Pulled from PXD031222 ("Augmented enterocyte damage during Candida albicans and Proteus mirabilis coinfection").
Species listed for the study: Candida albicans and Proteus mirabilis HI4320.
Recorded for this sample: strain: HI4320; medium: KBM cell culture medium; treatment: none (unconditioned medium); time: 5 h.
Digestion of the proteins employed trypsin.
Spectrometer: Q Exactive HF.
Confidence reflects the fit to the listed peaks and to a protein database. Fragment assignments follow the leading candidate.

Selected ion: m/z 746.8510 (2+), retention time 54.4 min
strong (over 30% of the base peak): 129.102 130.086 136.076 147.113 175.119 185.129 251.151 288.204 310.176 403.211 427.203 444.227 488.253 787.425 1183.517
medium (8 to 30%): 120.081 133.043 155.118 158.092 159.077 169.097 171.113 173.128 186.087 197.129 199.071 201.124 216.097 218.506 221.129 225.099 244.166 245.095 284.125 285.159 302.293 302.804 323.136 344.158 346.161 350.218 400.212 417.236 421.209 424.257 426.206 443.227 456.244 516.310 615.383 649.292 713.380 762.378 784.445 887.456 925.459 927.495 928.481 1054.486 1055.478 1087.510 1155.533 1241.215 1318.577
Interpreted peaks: 147.113 y1, 310.176 y2, 649.292 b5, 762.378 b6, 1054.486 b8, 1183.517 b9, 129.102 y1-H2O, 130.086 y1-NH3, 421.209 y3-H2O, 221.129 a2, 1155.533 a9, 120.081 imm F, 136.076 imm Y
Ranking: {"TFRDELYEEYK": "almost certain"}
Modified residues: none; Elemental formula: C68H97N15O23; Monoisotopic mass: 1491.6882 Da; Error: -0.5 ppm; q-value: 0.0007; From protein: DNA polymerase I (polA, B4EZ66); Order not fixed by the main ion series: T1-E5, Y7-E8